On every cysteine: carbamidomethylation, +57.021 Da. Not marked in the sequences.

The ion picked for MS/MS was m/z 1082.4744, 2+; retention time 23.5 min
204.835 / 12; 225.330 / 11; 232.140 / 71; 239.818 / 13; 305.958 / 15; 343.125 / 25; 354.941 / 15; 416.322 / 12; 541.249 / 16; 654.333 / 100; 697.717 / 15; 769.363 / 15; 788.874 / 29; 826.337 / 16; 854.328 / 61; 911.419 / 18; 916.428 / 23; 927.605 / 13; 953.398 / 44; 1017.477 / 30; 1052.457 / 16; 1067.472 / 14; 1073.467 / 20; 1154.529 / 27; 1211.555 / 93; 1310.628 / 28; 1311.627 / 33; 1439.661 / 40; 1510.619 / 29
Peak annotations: 232.140: y2, 343.125: b4, 541.249: y5, 654.333: y6, 769.363: y7, 788.874: y14^2, 826.337: a9, 854.328: b9, 911.419: y17^2, 916.428: y8, 953.398: b10, 1017.477: y9, 1073.467: parent-18^2, 1154.529: y10, 1211.555: y11, 1310.628: y12, 1311.627: y12 13C, 1439.661: y13, 1510.619: b15
Likeliest peptide: (+26)-SGGDASSHEVGHTFDLGHDGR (85%) / other (15%)
Modified residues: an acetaldehyde adduct on the N-terminus
Explained intensity: 84%
Precursor neutral mass: 2162.934 Da

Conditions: Sample source (organism): Flavobacterium johnsoniae UW101. Experimental condition: strain: UW101; extract: SDS-PAGE gel bands, trypsin digest. Proteolysis: trypsin. The peptides were measured on Orbitrap Fusion Lumos.